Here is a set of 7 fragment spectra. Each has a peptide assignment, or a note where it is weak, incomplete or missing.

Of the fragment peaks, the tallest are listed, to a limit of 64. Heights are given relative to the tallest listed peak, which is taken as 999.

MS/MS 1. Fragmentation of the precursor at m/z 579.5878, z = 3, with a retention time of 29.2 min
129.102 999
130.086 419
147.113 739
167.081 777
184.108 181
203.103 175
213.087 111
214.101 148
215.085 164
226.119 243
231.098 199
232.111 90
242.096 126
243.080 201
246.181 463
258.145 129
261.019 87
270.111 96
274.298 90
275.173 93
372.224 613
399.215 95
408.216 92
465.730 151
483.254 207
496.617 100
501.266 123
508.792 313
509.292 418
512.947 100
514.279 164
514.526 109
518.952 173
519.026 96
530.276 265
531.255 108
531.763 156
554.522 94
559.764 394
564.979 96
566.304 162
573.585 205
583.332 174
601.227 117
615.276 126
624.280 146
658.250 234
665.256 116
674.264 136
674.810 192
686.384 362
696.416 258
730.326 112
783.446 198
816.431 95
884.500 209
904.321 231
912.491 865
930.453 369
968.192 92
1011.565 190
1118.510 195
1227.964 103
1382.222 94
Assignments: 147.113 -> y1 +K, 275.173 -> y2 +Q, 372.224 -> y3 +P, 501.266 -> y4 +E, 686.384 -> y6 +GK, 408.216 -> y7^2+ +E, 930.453 -> y8 +D, 465.730 -> y8^2+, 531.255 -> y9^2+ +M, 1118.510 -> y10 +G, 559.764 -> y10^2+, 624.280 -> y11^2+ +E, 674.810 -> y12^2+ +T, 129.102 -> y1-18, 130.086 -> y1-17, 258.145 -> y2-17, 483.254 -> y4-18, 399.215 -> y7-18^2+, 615.276 -> y11-18^2+, 730.326 -> y13-18^2+, 242.096 -> b2-18, 243.080 -> b2-17, 601.227 -> b5-18, 658.250 -> b6-18, 904.321 -> b8-18, 674.264 -> b12-18^2+, 232.111 -> a2, 573.585 -> prec-18^3+, 203.103 -> internal ET-28, 213.087 -> internal ET-18, 226.119 -> internal PQ, 231.098 -> internal ET
Top hit: QMETEGMDEGKEPQK (high, 99%)

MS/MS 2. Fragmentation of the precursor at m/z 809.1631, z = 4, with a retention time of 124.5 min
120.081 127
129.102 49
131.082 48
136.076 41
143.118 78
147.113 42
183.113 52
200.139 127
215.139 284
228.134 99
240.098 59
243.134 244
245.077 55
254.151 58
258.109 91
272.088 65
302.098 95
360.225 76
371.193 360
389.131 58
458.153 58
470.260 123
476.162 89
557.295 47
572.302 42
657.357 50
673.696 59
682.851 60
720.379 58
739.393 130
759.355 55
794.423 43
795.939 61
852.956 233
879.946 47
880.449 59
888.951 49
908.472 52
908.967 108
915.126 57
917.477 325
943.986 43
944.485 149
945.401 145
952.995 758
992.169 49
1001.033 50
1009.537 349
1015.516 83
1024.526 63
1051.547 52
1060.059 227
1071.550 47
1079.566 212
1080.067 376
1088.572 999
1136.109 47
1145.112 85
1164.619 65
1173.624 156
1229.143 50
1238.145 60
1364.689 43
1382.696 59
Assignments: 147.113 -> y1 +K, 131.082 -> y2^2+ +N, 360.225 -> y3 +V, 572.302 -> y5 +PD, 1164.619 -> y9, 1364.689 -> y11 +EA, 682.851 -> y11^2+, 739.393 -> y12^2+ +L, 795.939 -> y13^2+ +L, 852.956 -> y14^2+ +N, 917.477 -> y15^2+ +E, 952.995 -> y16^2+ +A, 1009.537 -> y17^2+ +L, 1060.059 -> y18^2+ +T, 1088.572 -> y19^2+ +G, 1145.112 -> y20^2+ +I, 1173.624 -> y21^2+ +G, 1238.145 -> y22^2+ +E, 1382.696 -> y25^2+ +SSD, 243.134 -> b2 +LE, 371.193 -> b3 +Q, 470.260 -> b4 +V, 557.295 -> b5 +S, 759.355 -> b7 +SD, 129.102 -> y1-18, 908.472 -> y15-18^2+, 908.967 -> y15-17^2+, 943.986 -> y16-18^2+, 944.485 -> y16-17^2+, 1001.033 -> y17-17^2+, 1079.566 -> y19-18^2+, 1080.067 -> y19-17^2+, 1136.109 -> y20-18^2+, 1229.143 -> y22-18^2+, 215.139 -> a2, 200.139 -> internal QV-28, 228.134 -> internal QV, 240.098 -> internal EQ-18, 245.077 -> internal DE, 258.109 -> internal EQ, 302.098 -> internal DEG, 389.131 -> internal SDEG
Top hit: LEQVSSDEGIGTLAENLLEALREH[+57.0215]PDVNK (low, 55%); LEQVSSDEGIGTLAENLLEALRE[+57.0215]HPDVNK (very low, 15%)
Too few site-determining ions to place the modification firmly.

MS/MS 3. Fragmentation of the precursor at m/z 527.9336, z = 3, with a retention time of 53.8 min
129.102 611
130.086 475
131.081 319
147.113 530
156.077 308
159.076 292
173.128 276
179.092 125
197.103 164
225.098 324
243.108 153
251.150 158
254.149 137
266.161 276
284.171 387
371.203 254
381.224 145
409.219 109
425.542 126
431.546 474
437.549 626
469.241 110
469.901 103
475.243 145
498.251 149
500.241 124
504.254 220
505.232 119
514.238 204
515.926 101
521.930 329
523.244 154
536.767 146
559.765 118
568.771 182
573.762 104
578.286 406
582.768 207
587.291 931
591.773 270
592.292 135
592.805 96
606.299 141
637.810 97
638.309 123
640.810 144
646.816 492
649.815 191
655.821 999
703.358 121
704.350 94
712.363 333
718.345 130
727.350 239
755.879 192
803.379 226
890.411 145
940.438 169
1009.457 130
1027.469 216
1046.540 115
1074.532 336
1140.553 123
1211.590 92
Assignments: 147.113 -> y1 +K, 284.171 -> y2 +H, 371.203 -> y3 +S, 536.767 -> y9^2+, 587.291 -> y10^2+ +T, 655.821 -> y11^2+ +H, 437.549 -> y11^3+, 712.363 -> y12^2+ +L, 475.243 -> y12^3+, 755.879 -> y13^2+ +S, 504.254 -> y13^3+, 159.076 -> b2 +AS, 409.219 -> b4 +LH, 1074.532 -> b10, 1211.590 -> b11 +H, 606.299 -> b11^2+, 649.815 -> b12^2+ +S, 718.345 -> b13^2+ +H, 129.102 -> y1-18, 130.086 -> y1-17, 266.161 -> y2-18, 578.286 -> y10-18^2+, 646.816 -> y11-18^2+, 703.358 -> y12-18^2+, 254.149 -> b3-18, 640.810 -> b12-18^2+, 131.081 -> a2, 381.224 -> a4, 1046.540 -> a10, 521.930 -> prec-18^3+, 197.103 -> internal HS-28, 225.098 -> internal HS, 251.150 -> internal LH
Top hit: ASLHTSRSAYHSHK (high, 99%)

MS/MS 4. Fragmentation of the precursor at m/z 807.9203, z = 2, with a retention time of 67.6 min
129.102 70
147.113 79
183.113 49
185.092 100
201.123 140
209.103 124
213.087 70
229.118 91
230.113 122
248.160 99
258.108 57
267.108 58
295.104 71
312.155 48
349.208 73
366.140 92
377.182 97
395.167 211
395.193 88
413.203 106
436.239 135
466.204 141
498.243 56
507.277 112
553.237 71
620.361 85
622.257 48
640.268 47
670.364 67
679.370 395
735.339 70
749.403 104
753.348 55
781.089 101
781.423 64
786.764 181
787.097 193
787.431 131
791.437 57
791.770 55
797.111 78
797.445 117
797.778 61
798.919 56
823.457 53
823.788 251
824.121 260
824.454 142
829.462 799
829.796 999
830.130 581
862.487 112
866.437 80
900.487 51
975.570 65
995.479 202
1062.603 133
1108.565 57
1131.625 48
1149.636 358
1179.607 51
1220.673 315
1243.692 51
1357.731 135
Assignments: 147.113 -> y1 +K, 248.160 -> y2 +T, 349.208 -> y3 +T, 436.239 -> y4 +S, 507.277 -> y5 +A, 620.361 -> y6 +L, 749.403 -> y7 +E, 862.487 -> y8 +L, 975.570 -> y9 +L, 1062.603 -> y10 +S, 1149.636 -> y11 +S, 1220.673 -> y12 +A, 1357.731 -> y13 +H, 679.370 -> y13^2+, 258.108 -> b2 +[+57.0215]-AE, 395.167 -> b3 +H, 466.204 -> b4 +A, 553.237 -> b5 +S, 640.268 -> b6 +S, 753.348 -> b7 +L, 377.182 -> b7^2+, 866.437 -> b8 +L, 995.479 -> b9 +E, 498.243 -> b9^2+, 1108.565 -> b10 +L, 1179.607 -> b11 +A, 129.102 -> y1-18, 1131.625 -> y11-18, 670.364 -> y13-18^2+, 622.257 -> b6-18, 735.339 -> b7-18, 230.113 -> a2, 798.919 -> prec-18^2+, 183.113 -> internal SL-18, 201.123 -> internal SL, 209.103 -> internal HA, 267.108 -> internal EH
Top hit: [+57.0215]-AEHASSLLELASTTK (low, 50%); AE[+57.0215]HASSLLELASTTK (very low, 20%)
Too few site-determining ions to place the modification firmly.

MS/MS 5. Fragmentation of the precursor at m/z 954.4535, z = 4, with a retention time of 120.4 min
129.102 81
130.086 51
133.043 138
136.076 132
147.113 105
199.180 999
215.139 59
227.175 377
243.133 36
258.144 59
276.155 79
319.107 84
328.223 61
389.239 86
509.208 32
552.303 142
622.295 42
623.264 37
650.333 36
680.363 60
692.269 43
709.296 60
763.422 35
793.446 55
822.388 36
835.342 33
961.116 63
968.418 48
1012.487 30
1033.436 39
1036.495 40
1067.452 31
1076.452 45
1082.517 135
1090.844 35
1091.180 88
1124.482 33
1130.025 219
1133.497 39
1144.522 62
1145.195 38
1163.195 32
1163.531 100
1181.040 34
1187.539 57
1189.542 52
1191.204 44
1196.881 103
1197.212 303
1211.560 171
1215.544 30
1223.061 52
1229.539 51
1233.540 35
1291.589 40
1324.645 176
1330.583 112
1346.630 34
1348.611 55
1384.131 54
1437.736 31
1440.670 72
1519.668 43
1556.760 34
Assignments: 147.113 -> y1 +K, 276.155 -> y2 +E, 389.239 -> y3 +L, 552.303 -> y4 +Y, 680.363 -> y5 +Q, 793.446 -> y6 +L, 1082.517 -> y8 +EC[+57.0215], 1211.560 -> y9 +E, 1324.645 -> y10 +L, 1437.736 -> y11 +I, 1130.025 -> y19^2+, 1187.539 -> y20^2+ +D, 1223.061 -> y21^2+ +A, 1291.589 -> y22^2+ +H, 1348.611 -> y23^2+ +N, 1384.131 -> y24^2+ +A, 1440.670 -> y25^2+ +L, 1036.495 -> y27^3+ +NI, 1090.844 -> y28^3+ +Y, 1163.195 -> y30^3+ +GC[+57.0215], 1196.881 -> y31^3+ +T, 227.175 -> b2 +LI, 328.223 -> b3 +T, 822.388 -> b7, 1556.760 -> b14, 1189.542 -> b22^2+, 129.102 -> y1-18, 130.086 -> y1-17, 258.144 -> y2-18, 199.180 -> a2, 215.139 -> internal IT, 243.133 -> internal LE, 319.107 -> internal TGC[+57.0215], 133.043 -> imm C(cam), 136.076 -> imm Y, 1091.180 -> y28^3+ 13C, 1163.531 -> y30^3+ 13C, 1197.212 -> y31^3+ 13C
Top hit: LITGC[+57.0215]YNILANHADPNSGLDESILEEC[+57.0215]LQYLEK + a sodium ion in place of a proton (+21.982 Da) (site open) (fairly high, 90%)

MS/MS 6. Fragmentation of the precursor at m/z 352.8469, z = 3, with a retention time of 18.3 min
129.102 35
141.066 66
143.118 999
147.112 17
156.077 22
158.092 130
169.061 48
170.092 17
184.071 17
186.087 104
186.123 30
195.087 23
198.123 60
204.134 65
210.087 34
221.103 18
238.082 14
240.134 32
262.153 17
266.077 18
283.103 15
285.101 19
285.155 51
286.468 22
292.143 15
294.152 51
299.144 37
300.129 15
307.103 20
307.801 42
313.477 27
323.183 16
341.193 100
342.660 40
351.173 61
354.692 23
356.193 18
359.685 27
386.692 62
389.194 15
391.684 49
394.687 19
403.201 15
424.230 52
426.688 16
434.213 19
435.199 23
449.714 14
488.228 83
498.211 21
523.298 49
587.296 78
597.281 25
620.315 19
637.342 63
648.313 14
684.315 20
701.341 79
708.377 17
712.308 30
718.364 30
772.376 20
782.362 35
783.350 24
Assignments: 147.112 -> y1 +K, 204.134 -> y2 +G, 341.193 -> y3 +H, 488.228 -> y4 +M[+15.9949], 587.296 -> y5 +V, 294.152 -> y5^2+, 701.341 -> y6 +N, 351.173 -> y6^2+, 772.376 -> y7 +A, 386.692 -> y7^2+, 285.155 -> b2 +[+57.0215]-LN, 356.193 -> b3 +A, 129.102 -> y1-18, 186.123 -> y2-18, 323.183 -> y3-18, 424.230 -> y4-64, 523.298 -> y5-64, 262.153 -> y5-64^2+, 637.342 -> y6-64, 684.315 -> y6-17, 342.660 -> y6-17^2+, 708.377 -> y7-64, 354.692 -> y7-64^2+, 435.199 -> y8-17^2+, 143.118 -> a1, 158.092 -> internal NA-28, 186.087 -> internal NA, 195.087 -> internal HG, 285.101 -> internal M[+15.9949]H, 300.129 -> internal NAN, 498.211 -> internal NVM[+15.9949]H
Top hit: [+57.0215]-LNANVM[+15.9949]HGK (medium, 70%)

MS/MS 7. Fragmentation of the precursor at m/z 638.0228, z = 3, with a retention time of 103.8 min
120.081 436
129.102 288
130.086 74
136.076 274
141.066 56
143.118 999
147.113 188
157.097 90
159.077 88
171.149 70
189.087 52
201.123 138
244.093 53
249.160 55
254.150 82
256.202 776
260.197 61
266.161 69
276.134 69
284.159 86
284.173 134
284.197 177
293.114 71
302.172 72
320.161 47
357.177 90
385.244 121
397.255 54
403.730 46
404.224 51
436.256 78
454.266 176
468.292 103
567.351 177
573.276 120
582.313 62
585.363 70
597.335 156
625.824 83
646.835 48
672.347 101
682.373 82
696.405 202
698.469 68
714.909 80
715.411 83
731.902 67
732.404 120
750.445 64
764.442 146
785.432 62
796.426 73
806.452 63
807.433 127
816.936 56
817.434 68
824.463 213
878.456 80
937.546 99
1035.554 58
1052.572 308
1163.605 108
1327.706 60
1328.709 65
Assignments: 147.113 -> y1 +K, 284.173 -> y2 +H, 397.255 -> y3 +L, 468.292 -> y4 +A, 597.335 -> y5 +E, 696.405 -> y6 +V, 824.463 -> y7 +Q, 937.546 -> y8 +L, 1052.572 -> y9 +D, 1327.706 -> y11 +FQ, 284.197 -> b2 +[+57.0215]-LL, 385.244 -> b3 +T, 585.363 -> b5 +SL, 129.102 -> y1-18, 130.086 -> y1-17, 266.161 -> y2-18, 806.452 -> y7-18, 807.433 -> y7-17, 403.730 -> y7-18^2+, 404.224 -> y7-17^2+, 1035.554 -> y9-17, 1163.605 -> y10-17, 582.313 -> y10-17^2+, 454.266 -> b4-18, 567.351 -> b5-18, 143.118 -> a1, 256.202 -> a2, 189.087 -> internal TS, 201.123 -> internal SL, 244.093 -> internal QD, 276.134 -> internal FQ, 284.159 -> internal LTS-18, 302.172 -> internal LTS, 357.177 -> internal QDL, 120.081 -> imm F, 1328.709 -> y11 13C
Top hit: [+57.0215]-LLTSLFQDLQVEALHK (medium, 70%)

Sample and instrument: Protease used: trypsin. Instrument used: Orbitrap Exploris 480. Fragmentation used: HCD.